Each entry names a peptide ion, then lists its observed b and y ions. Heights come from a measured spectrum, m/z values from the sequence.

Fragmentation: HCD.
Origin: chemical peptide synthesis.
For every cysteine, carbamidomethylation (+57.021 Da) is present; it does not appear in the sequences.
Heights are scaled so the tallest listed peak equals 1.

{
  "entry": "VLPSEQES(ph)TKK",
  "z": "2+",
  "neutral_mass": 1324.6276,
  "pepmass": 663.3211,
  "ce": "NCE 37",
  "ions": [[147.113, 1.00, "y1"], [213.160, 0.76, "b2"], [275.208, 0.15, "y2"], [376.255, 0.22, "y3"], [543.254, 0.20, "y4"], [557.245, 0.67, "y9^2"], [613.787, 0.45, "y10^2"], [929.398, 0.22, "y7"], [1113.482, 0.72, "y9"]]
}

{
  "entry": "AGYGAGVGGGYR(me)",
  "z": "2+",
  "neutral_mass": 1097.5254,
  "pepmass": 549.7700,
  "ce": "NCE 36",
  "ions": [[129.066, 0.06, "b2"], [189.135, 0.13, "y1"], [292.129, 0.07, "b3"], [349.151, 0.13, "b4"], [352.198, 0.01, "y2"], [409.219, 0.02, "y3"], [466.241, 0.12, "y4"], [477.209, 0.03, "b6"], [523.262, 1.00, "y5"], [622.331, 0.23, "y6"], [679.352, 0.89, "y7"], [750.389, 0.34, "y8"], [807.411, 0.74, "y9"], [970.474, 0.03, "y10"], [1027.496, 0.02, "y11"]]
}

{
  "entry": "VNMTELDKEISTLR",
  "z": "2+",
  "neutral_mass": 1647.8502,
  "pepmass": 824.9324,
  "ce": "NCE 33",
  "ions": [[175.119, 0.26, "y1"], [214.119, 1.00, "b2"], [288.203, 0.08, "y2"], [345.159, 0.15, "b3"], [389.251, 0.07, "y3"], [423.756, 0.03, "y7^2"], [446.207, 0.08, "b4"], [476.283, 0.28, "y4"], [481.269, 0.02, "y8^2"], [537.811, 0.05, "y9^2"], [575.249, 0.08, "b5"], [587.295, 0.03, "b10^2"], [589.367, 0.32, "y5"], [602.333, 0.12, "y10^2"], [652.856, 0.24, "y11^2"], [688.333, 0.04, "b6"], [775.398, 0.34, "y13^2"], [846.504, 0.54, "y7"], [931.455, 0.02, "b8"], [961.531, 0.59, "y8"], [1060.498, 0.08, "b9"], [1074.615, 0.51, "y9"], [1173.582, 0.04, "b10"], [1203.658, 0.37, "y10"], [1304.706, 0.38, "y11"], [1435.746, 0.17, "y12"]]
}

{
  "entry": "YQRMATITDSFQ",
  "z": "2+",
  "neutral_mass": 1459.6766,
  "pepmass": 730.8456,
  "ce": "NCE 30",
  "ions": [[147.076, 1.00, "y1"], [292.129, 0.04, "b2"], [294.145, 0.46, "y2"], [381.177, 0.06, "y3"], [432.723, 0.03, "b7^2"], [448.230, 0.06, "b3"], [483.247, 0.04, "b8^2"], [496.204, 0.03, "y4"], [540.761, 0.08, "b9^2"], [579.271, 0.05, "b4"], [584.277, 0.07, "b10^2"], [597.251, 0.07, "y5"], [650.308, 0.12, "b5"], [751.356, 0.14, "b6"], [864.440, 0.30, "b7"], [965.487, 0.12, "b8"], [1080.514, 0.30, "b9"], [1167.546, 0.28, "b10"], [1169.562, 0.04, "y10"], [1297.620, 0.02, "y11"], [1314.615, 0.25, "b11"]]
}

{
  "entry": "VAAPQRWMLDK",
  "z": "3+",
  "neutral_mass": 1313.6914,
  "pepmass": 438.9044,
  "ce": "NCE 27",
  "ions": [[147.113, 0.14, "y1"], [171.113, 0.37, "b2"], [242.150, 0.04, "b3"], [262.140, 0.14, "y2"], [375.224, 0.06, "y3"], [488.755, 0.04, "y7^2"], [506.264, 0.02, "y4"], [537.282, 1.00, "y8^2"], [572.800, 0.97, "y9^2"], [608.319, 0.96, "y10^2"], [692.344, 0.01, "y5"], [848.445, 0.01, "y6"], [976.503, 0.02, "y7"], [1073.556, 0.04, "y8"]]
}

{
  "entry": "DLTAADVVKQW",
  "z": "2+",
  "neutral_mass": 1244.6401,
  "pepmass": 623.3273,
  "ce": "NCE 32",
  "ions": [[205.097, 0.49, "y1"], [229.118, 0.93, "b2"], [330.166, 0.53, "b3"], [333.156, 0.32, "y2"], [401.203, 0.16, "b4"], [461.251, 1.00, "y3"], [472.240, 0.15, "b5"], [560.319, 0.48, "y4"], [587.267, 0.19, "b6"], [659.388, 0.19, "y5"], [686.336, 0.18, "b7"], [774.414, 0.39, "y6"], [785.404, 0.06, "b8"], [845.452, 0.49, "y7"], [916.489, 0.38, "y8"], [1017.536, 0.29, "y9"], [1041.557, 0.26, "b10"]]
}